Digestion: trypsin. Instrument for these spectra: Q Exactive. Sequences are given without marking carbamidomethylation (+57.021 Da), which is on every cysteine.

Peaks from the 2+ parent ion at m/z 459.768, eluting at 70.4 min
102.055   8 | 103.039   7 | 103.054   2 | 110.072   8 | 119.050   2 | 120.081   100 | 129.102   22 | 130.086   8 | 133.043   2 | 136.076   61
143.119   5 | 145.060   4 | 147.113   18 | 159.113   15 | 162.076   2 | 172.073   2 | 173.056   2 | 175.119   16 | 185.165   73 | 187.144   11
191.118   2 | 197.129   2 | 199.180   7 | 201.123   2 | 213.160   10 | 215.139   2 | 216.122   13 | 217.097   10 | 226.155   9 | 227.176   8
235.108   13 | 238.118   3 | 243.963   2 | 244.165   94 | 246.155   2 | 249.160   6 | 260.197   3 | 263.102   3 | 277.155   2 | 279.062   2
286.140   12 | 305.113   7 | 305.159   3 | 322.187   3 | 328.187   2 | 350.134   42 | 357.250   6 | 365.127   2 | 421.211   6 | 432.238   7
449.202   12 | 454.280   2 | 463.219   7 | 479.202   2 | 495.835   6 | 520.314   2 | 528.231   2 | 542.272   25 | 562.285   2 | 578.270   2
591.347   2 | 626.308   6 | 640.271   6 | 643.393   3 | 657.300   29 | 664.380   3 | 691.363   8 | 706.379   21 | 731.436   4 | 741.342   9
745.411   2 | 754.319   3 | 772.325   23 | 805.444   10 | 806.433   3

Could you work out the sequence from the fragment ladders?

Neutral mass 917.521 Da (precursor m/z 459.768, 2+).

y-ion series, C-terminus onward, starting at 19.018 (water plus a proton):
y1 147.113: +128.095 = K
y2 244.165: +97.052 = P
y3 357.250: +113.085 = L/I
y4 520.314: +163.064 = Y
y5 591.347: +71.033 = A
y6 706.379: +115.032 = D
y7 805.444: +99.065 = V
Taking the last y ion from MH+ leaves 113.08 = L/I

From the N-terminus, the b series, with one proton (1.007) as its origin:
b2 213.160: +212.153 = a gap consistent with L/I + V
b3 328.187: +115.027 = D
b5 562.285: +234.098 = a gap consistent with A + Y, or F + S, or H + P
MH+ - H2O - last b ion: 338.23 = a gap, left open

So the match is IVDAYIPK, and its mass works out to 917.522 Da. Telling L from I takes more than these masses.

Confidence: 99%
Peaks accounted for: 147.113 [y1], 244.165 [y2], 357.250 [y3], 520.314 [y4], 591.347 [y5], 706.379 [y6], 805.444 [y7], 213.160 [b2], 328.187 [b3], 562.285 [b5], 129.102 [y1-H2O], 130.086 [y1-NH3], 226.155 [y2-H2O], 185.165 [a2], 286.140 [internal-VDA], 350.134 [internal-DAY], 449.202 [internal-VDAY], 463.219 [internal-DAYI], 136.076 [immonium Y]